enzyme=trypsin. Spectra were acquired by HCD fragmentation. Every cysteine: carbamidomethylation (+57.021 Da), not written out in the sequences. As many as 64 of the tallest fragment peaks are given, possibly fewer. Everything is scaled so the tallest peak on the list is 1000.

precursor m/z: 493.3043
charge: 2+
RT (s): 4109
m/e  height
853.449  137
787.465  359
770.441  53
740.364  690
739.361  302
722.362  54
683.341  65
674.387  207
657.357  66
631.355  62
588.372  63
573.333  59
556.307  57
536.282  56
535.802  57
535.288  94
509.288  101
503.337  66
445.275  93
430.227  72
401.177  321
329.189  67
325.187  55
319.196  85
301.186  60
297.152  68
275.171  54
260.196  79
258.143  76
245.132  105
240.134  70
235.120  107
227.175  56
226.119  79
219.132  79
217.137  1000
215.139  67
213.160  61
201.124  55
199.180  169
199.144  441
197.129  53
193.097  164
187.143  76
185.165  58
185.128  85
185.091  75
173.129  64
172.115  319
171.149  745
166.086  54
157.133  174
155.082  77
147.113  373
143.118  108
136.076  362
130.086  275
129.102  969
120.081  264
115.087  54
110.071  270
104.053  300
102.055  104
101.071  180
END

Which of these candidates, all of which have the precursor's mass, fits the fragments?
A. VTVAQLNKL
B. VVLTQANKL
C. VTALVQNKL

VVLTQANKL, listed as B.

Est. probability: 99%
Marked peaks: immonium Q (101.071), a2 (171.149), b2 (199.144), y2 (260.196), y4 (445.275), y5-NH3 (556.307), y5 (573.333), y6-NH3 (657.357), y6 (674.387), y7-NH3 (770.441), y7 (787.465)